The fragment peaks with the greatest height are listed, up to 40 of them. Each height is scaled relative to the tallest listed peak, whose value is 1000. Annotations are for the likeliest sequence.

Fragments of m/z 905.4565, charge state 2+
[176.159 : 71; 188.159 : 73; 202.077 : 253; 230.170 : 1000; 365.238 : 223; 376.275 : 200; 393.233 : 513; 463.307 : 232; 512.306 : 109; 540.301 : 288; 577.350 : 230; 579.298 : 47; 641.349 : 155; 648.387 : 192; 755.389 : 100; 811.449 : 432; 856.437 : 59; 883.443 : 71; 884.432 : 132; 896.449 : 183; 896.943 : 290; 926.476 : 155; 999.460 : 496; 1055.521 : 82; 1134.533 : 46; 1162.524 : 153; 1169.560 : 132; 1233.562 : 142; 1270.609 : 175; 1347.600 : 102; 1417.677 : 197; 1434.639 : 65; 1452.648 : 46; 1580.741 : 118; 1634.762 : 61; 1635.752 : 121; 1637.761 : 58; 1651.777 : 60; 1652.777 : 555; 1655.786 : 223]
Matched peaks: 376.275 = y1+ +K[TMT6plex] | 463.307 = y2+ +S | 577.350 = y3+ +N | 648.387 = y4+ +A | 811.449 = y5+ +Y | 926.476 = y6+ +D | 1055.521 = y7+ +E | 1169.560 = y8+ +N | 1270.609 = y9+ +T | 1417.677 = y10+ +F | 393.233 = b1+ +[TMT6plex]-Y | 540.301 = b2+ +F | 641.349 = b3+ +T | 755.389 = b4+ +N | 884.432 = b5+ +E | 999.460 = b6+ +D | 1162.524 = b7+ +Y | 1233.562 = b8+ +A | 1347.600 = b9+ +N | 1434.639 = b10+ +S | 365.238 = a1+ | 512.306 = a2+ | 856.437 = a5+ | 1134.533 = a7+ | 896.449 = precursor-H2O++ | 896.943 = precursor-NH3++ | 230.170 = whole tag
Likeliest peptide: [TMT6plex]-YFTNEDYANSK[TMT6plex] (confident)
Theoretical neutral mass: 1808.8987 Da
Precursor error: -0.1 ppm
Matched intensity: 78%
Cleavages seen: 10 of 10
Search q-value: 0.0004
Observed mass: 1808.898 Da
Residues whose order the peaks leave open: none

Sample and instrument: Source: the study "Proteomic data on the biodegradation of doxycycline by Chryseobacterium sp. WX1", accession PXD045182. organism=Chryseobacterium sp. P567. Experimental condition: strain: WX1; material: cells; time: 24 h; medium: doxycycline degradation medium. Protease: trypsin. Spectra from Orbitrap Exploris 480, fragmentation method HCD.